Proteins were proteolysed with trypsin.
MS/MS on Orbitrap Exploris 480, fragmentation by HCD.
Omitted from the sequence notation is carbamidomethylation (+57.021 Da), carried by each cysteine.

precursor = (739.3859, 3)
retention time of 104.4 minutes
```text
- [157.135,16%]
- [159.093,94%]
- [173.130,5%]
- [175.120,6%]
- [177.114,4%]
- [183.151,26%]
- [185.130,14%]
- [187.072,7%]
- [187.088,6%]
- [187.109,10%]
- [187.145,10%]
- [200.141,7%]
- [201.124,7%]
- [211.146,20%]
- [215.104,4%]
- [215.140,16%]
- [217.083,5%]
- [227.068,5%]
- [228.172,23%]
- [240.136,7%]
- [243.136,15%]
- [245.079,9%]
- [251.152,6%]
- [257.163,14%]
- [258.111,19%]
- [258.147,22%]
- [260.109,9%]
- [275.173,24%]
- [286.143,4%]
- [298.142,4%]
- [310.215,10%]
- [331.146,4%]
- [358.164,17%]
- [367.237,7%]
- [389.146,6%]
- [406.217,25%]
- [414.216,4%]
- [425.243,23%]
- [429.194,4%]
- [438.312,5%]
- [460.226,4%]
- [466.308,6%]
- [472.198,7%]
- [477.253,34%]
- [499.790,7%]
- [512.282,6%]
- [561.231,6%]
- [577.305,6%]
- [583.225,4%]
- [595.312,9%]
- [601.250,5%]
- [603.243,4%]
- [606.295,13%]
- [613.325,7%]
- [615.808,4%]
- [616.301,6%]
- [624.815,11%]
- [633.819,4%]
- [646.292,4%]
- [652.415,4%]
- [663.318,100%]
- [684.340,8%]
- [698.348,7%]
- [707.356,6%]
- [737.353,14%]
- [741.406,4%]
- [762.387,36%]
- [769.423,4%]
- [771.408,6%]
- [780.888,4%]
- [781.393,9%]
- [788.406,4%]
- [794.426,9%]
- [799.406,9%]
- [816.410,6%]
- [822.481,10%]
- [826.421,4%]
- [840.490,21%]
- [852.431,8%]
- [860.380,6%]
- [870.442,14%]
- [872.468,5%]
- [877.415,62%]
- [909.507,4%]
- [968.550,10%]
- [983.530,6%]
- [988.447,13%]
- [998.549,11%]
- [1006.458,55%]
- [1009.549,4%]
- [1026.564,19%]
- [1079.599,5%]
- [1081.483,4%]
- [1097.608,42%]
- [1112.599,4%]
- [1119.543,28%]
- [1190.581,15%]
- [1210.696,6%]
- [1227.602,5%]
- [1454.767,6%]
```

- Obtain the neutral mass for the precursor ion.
  Taking the proton mass 1.00728 off the m/z and then multiplying by 3 gives 2215.136 Da.

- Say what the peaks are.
  y2 +QK (275.173), y3 +M (406.217), y4 +A (477.253), y5 +E (606.295), y6 +G (663.318), y7 +V (762.387), y8 +D (877.415), y9 +E (1006.458), y10 +L (1119.543), y11 +A (1190.581), b2 +VK (228.172), b4 +PI (438.312), b8 (840.490), b9 +W (1026.564), b10 +A (1097.608), b11 +L (1210.696), b13 +ED (1454.767), y2-H2O (257.163), y2-NH3 (258.147), y4-NH3 (460.226), y6-NH3 (646.292), y9-H2O (988.447), b2-NH3 (211.146), b8-H2O (822.481), b9-NH3 (1009.549), b10-H2O (1079.599), int AL-CO (157.135), int AL (185.130), int GE (187.072), int VD-CO (187.109), int VD (215.104), int LE-CO (215.140), int ED-CO (217.083), int ED-H2O (227.068), int LE (243.136), int ED (245.079), int GEA (258.111), int MQ (260.109), int VGE (286.143), int PIV (310.215), int AMQ (331.146), int LED (358.164), int PIVD (425.243), int PIVDST (613.325), immonium W (159.093)

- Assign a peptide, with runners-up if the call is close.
  VKPIVDSTWALEDVGEAMQK
How sure: firm, 99%